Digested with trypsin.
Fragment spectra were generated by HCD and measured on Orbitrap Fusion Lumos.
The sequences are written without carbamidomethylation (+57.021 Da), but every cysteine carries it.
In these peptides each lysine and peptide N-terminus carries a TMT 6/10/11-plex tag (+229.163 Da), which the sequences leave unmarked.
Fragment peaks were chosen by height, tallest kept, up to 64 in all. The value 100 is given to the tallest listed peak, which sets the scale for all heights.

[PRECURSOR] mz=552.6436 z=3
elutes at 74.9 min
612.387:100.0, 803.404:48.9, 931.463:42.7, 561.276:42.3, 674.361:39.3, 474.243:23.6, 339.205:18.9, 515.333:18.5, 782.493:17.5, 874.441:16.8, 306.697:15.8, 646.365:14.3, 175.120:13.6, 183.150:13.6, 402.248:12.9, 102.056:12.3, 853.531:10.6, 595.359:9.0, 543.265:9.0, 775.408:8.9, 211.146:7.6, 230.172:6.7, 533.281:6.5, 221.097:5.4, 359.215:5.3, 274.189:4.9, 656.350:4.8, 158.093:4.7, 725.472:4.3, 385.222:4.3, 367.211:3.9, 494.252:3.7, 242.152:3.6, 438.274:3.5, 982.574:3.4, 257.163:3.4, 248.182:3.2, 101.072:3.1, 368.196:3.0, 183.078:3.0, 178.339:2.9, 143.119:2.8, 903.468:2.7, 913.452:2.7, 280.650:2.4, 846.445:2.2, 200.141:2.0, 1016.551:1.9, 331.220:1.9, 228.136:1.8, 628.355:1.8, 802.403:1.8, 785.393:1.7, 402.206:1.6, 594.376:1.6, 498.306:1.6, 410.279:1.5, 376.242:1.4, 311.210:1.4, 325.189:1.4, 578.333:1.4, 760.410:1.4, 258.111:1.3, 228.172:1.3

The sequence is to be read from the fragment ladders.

Neutral precursor mass: 1654.909 Da, from m/z 552.6436 at charge 3+.

Start at 19.018 (water plus a proton) and follow the y series from the C-terminus:
y1 175.120: +156.102 = R
y2 274.189: +99.069 = V
y3 402.248: +128.059 = Q
y4 515.333: +113.085 = L/I
y5 612.387: +97.054 = P
y6 725.472: +113.085 = L/I
y7 782.493: +57.021 = G
y8 853.531: +71.038 = A
y9 982.574: +129.043 = E
MH+ - last y ion: 673.34 = a gap, left open

b ladder, read from the N-terminal end, beginning with a proton (1.007):
b1 359.215: +358.208 = E with the terminal +229.16
b2 474.243: +115.028 = D
b3 561.276: +87.033 = S
b4 674.361: +113.085 = L/I
b5 803.404: +129.043 = E
b6 874.441: +71.037 = A
b7 931.463: +57.022 = G

Result: EDSLEAGLPLQVR, 1654.909 Da (calculated). The steps do not tell L from I, so the letters chosen there are not shown by the ladders.

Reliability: near certain, 99%
What each peak is:
- 175.120: y1
- 274.189: y2
- 402.248: y3
- 515.333: y4
- 612.387: y5
- 306.697: y5^2+
- 725.472: y6
- 782.493: y7
- 853.531: y8
- 982.574: y9
- 359.215: b1
- 474.243: b2
- 561.276: b3
- 674.361: b4
- 803.404: b5
- 874.441: b6
- 931.463: b7
- 158.093: y1-17
- 257.163: y2-17
- 385.222: y3-17
- 498.306: y4-17
- 595.359: y5-17
- 543.265: b3-18
- 656.350: b4-18
- 785.393: b5-18
- 913.452: b7-18
- 331.220: a1
- 533.281: a3
- 646.365: a4
- 775.408: a5
- 846.445: a6
- 903.468: a7
- 183.150: int(LP-28)
- 200.141: int(QV-28)
- 211.146: int(LP)
- 228.136: int(QV)
- 242.152: int(LQ)
- 258.111: int(EAG)
- 339.205: int(PLQ)
- 438.274: int(PLQV)
- 101.072: immonium Q
- 102.056: immonium E
- 230.172: intact tag